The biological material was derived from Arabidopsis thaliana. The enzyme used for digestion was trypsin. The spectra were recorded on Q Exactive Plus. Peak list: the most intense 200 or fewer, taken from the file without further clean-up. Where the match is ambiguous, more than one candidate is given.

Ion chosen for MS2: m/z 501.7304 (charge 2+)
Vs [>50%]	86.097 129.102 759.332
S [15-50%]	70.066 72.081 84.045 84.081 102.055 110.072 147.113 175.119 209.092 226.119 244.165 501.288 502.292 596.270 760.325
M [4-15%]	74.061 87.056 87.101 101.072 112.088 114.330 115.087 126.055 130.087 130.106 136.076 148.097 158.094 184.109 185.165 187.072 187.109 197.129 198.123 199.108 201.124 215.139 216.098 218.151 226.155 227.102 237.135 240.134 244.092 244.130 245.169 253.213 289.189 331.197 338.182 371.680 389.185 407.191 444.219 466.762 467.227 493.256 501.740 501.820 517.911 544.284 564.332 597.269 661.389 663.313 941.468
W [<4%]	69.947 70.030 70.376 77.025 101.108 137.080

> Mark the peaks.
175.119 [y1 +R], 338.182 [y2 +Y], 467.227 [y3 +E], 596.270 [y4 +E], 759.332 [y5 +Y], 444.219 [y6²⁺ +K], 244.130 [b2 +DK], 407.191 [b3 +Y], 158.094 [y1-NH3], 226.119 [b2-H2O], 227.102 [b2-NH3], 389.185 [b3-H2O], 84.045 [immonium E-H2O], 84.081 [immonium K-NH3], 101.108 [immonium K], 102.055 [immonium E], 112.088 [immonium R-NH3], 136.076 [immonium Y], 137.080 [immonium Y isotope], 597.269 [y4 isotope]

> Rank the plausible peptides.
DKYEEYR
ID confidence: 99%
Competing matches: none

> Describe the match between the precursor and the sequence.
That is an error of +0.8 ppm, since the calculated m/z is 501.7300.

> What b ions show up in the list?
b2 and b3.

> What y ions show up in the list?
y1, y2, y3, y4, y5 and y6.

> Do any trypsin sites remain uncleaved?
Count: 1. Location: after K2.